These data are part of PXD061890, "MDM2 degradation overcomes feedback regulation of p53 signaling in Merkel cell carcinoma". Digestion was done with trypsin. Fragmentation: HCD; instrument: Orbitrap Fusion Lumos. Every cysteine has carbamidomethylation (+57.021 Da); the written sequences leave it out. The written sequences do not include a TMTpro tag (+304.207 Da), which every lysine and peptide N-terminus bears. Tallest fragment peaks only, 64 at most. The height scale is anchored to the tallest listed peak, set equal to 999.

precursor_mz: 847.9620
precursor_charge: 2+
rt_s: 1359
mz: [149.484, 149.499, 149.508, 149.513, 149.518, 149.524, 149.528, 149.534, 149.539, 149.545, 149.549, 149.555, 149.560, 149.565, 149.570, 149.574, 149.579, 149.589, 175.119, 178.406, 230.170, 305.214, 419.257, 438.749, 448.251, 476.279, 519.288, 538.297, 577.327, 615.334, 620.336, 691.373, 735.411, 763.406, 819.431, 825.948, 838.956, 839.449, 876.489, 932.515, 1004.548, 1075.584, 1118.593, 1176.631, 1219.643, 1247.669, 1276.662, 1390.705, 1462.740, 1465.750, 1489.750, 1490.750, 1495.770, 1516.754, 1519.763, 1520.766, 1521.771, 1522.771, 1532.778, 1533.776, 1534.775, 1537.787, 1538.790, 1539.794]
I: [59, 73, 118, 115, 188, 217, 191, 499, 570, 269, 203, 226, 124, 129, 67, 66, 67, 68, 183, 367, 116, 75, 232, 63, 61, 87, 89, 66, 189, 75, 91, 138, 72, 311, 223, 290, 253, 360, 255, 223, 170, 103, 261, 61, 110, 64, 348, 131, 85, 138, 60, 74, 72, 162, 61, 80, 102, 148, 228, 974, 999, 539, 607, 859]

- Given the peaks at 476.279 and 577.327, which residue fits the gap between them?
  The separation is 101.048, consistent with threonine (T) at residue mass 101.048.

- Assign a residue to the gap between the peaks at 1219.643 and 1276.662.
  A gap of 57.019 fits glycine (G), residue mass 57.021.

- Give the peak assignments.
  175.119,y1
448.251,y4
519.288,y5
620.336,y6
691.373,y7
819.431,y8
932.515,y9
1118.593,y10
1219.643,y11
1276.662,y12
419.257,b1
476.279,b2
577.327,b3
763.406,b4
876.489,b5
1004.548,b6
1075.584,b7
1176.631,b8
1247.669,b9
735.411,a4
838.956,parent-H2O 2+
839.449,parent-NH3 2+
305.214,cleaved tag

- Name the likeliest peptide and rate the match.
  NGTWLQATAATTR, very strong